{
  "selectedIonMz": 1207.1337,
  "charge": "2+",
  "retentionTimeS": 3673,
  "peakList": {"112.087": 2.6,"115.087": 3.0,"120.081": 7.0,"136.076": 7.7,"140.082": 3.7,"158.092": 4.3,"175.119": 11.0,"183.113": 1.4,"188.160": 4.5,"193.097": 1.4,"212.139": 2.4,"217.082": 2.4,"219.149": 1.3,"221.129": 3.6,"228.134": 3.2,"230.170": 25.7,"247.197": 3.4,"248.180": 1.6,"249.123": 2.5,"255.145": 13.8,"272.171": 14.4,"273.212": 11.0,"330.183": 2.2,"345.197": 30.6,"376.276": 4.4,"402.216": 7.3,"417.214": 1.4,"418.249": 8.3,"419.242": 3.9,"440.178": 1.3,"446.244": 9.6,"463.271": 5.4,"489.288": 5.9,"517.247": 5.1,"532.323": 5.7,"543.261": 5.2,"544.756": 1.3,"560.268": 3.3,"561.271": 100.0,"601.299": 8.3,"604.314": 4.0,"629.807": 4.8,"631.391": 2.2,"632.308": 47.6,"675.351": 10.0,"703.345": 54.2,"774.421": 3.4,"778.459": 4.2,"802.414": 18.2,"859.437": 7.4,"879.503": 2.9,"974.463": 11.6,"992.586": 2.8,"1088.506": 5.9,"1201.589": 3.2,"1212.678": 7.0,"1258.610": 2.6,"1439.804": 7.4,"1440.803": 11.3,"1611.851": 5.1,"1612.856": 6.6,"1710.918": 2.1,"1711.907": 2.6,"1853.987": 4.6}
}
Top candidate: (tmt)-DTDAAVGDNIGYITFVLFPR 99%
Chemical formula: C108[13C]4H170N25[15N]O33
Calculated mass: 2412.2528 Da
Matched intensity: 85%
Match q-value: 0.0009
From protein: Actin-related protein 2/3 complex subunit 2 (Arpc2, Q9CVB6)
Location: 211-230
Species: Mus musculus
Measured neutral mass: 2412.253 Da
Stretches of unproven order: none
Fragment ions:
112.087,immonium R-NH3
120.081,immonium F
136.076,immonium Y
158.092,y1-NH3
175.119,y1
217.082,int. TD
221.129,int. TF-CO
228.134,int. NI
230.170,intact tag
249.123,int. TF
255.145,y2-NH3
272.171,y2
345.197,b1
402.216,y3-NH3
418.249,a2
419.242,y3
446.244,b2
532.323,y4
543.261,b3-H2O
561.271,b3
604.314,a4
631.391,y5
632.308,b4
675.351,a5
703.345,b5
774.421,a6
778.459,y6
802.414,b6
859.437,b7
879.503,y7
974.463,b8
992.586,y8
1088.506,b9
1201.589,b10
1212.678,y10
1258.610,b11
1439.804,y12
1440.803,y12 M+1
1611.851,y14
1612.856,y14 M+1
1710.918,y15

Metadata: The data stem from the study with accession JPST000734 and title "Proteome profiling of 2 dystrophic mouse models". Biological source: Mus musculus. Sample conditions: strain: C57BL/6 background; material: tibialis anterior muscle; health: mixed: healthy and Duchenne muscular dystrophy models; time: 16 weeks of age; multiplexed genotypes: wild type, mdx, mdx52 (3 mice each); fraction: IEF fraction 07. The digest was prepared with trypsin. Fragment spectra were generated by HCD and measured on Q Exactive.